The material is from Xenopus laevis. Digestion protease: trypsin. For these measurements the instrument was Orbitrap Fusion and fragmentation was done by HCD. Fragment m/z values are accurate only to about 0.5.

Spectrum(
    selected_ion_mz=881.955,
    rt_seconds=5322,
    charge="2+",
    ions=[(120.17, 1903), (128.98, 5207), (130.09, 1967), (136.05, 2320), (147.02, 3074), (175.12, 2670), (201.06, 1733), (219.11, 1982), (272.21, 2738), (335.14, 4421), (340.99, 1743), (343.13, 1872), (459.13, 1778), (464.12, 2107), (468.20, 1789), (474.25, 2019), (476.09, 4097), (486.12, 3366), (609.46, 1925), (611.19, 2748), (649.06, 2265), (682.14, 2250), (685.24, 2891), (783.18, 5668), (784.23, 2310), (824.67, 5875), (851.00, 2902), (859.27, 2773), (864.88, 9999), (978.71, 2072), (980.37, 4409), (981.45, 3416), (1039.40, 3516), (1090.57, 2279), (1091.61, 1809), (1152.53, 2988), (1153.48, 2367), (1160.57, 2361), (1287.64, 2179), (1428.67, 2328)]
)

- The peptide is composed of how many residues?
  15 residues in total.

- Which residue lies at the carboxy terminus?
  Lysine, i.e. K.

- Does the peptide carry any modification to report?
  No modifications to list.

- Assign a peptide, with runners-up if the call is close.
  DRPVEESLLLFEGMK
Probability: 99%

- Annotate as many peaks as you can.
  - 120.17: immonium F
- 128.98: y1-H2O
- 147.02: y1
- 272.21: b2
- 335.14: y3
- 340.99: a3
- 464.12: y4
- 468.20: b4
- 476.09: y8(2+)
- 611.19: y5
- 824.67: y14(2+)
- 1039.40: b9
- 1152.53: b10
- 1153.48: b10 isotope
- 1428.67: b12

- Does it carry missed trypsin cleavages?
  There are none.

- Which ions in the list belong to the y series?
  y1, y3, y4, y5, y8 and y14.

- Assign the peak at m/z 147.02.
  At m/z 147.02 the ion is y1, which denotes the last residue (K), charge 1+.

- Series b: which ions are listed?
  b2, b4, b9, b10 and b12.